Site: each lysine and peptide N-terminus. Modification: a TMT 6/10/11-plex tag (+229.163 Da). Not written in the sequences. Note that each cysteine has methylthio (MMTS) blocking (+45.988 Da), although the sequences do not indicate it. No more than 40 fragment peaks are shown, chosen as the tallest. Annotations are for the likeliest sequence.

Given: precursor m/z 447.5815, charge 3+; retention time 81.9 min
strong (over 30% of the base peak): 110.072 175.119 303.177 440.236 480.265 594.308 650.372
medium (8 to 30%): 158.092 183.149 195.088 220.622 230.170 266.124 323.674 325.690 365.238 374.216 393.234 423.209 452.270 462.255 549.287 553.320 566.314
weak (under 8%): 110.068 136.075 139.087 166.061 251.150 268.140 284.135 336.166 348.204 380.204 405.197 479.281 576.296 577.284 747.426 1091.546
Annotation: y(1) +R at 175.119, y(3) +GA at 303.177, y(4) +H at 440.236, y(4)++ at 220.622, y(5) +I at 553.320, y(6) +P at 650.372, y(6)++ at 325.690, y(7) +P at 747.426, y(7)++ at 374.216, b(1) +Y at 393.234, b(2) +S at 480.265, b(3) +N at 594.308, y(1)-NH3 at 158.092, y(4)-NH3 at 423.209, b(2)-H2O at 462.255, b(3)-H2O at 576.296, b(3)-NH3 at 577.284, a(1) at 365.238, a(2) at 452.270, a(3) at 566.314, internal HG at 195.088, internal IH at 251.150, internal HGA at 266.124, internal PIH at 348.204, Imm-H at 110.072, Imm-Y at 136.075, intact tag at 230.170
Top hit: YSNPPIHGAR, 99%
Calculated monoisotopic mass: 1339.7200 Da
Matched intensity: 88%
Bond coverage: 8 of 9
Observed mass: 1339.723 Da
Termini: one end was not made by the enzyme
Order not fixed by the main ion series: G8-A9

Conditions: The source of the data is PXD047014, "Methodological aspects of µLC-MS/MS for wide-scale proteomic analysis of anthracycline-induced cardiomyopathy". The specimen is from Oryctolagus cuniculus. Sample details: strain: New Zealand White; material: left ventricular myocardium; tmt channels: daunorubicin-treated and saline control, 3 animals each. Protease for the digest: trypsin. For these measurements the instrument was Q Exactive and fragmentation was done by HCD.